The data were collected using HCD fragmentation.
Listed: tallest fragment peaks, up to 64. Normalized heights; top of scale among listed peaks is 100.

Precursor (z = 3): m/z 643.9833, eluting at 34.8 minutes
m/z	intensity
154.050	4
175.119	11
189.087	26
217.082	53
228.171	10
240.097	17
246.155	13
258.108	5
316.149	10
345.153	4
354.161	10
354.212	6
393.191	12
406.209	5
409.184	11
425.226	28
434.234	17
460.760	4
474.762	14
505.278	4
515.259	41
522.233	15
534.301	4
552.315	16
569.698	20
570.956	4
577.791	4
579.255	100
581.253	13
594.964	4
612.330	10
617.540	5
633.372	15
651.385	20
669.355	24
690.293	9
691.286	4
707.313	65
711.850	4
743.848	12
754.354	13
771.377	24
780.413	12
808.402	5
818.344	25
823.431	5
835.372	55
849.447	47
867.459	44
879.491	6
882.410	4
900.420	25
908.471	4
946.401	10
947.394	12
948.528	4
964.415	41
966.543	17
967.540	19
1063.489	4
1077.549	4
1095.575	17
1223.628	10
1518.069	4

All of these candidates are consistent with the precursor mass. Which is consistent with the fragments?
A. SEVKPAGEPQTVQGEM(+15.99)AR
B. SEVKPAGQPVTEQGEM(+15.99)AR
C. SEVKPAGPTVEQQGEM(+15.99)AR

The answer is C.

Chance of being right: 0.99
Peak identities: {"175.119": "y1", "246.155": "y2", "393.191": "y3", "522.233": "y4", "579.255": "y5", "707.313": "y6", "354.161": "y6++", "835.372": "y7", "964.415": "y8", "1063.489": "y9", "743.848": "y14++", "217.082": "b2", "316.149": "b3", "612.330": "b6", "669.355": "b7", "867.459": "b9", "434.234": "b9++", "1095.575": "b11", "1223.628": "b12", "515.259": "y5-CH4SO", "690.293": "y6-NH3", "345.153": "y6-H2O++", "771.377": "y7-CH4SO", "818.344": "y7-NH3", "409.184": "y7-H2O++", "900.420": "y8-CH4SO", "946.401": "y8-H2O", "947.394": "y8-NH3", "711.850": "y14-CH4SO++", "849.447": "b9-H2O", "425.226": "b9-H2O++", "948.528": "b10-H2O", "474.762": "b10-H2O++", "1077.549": "b11-H2O", "189.087": "a2", "228.171": "internal VK", "240.097": "internal EQ-H2O", "258.108": "internal EQ", "354.212": "internal KPAG"}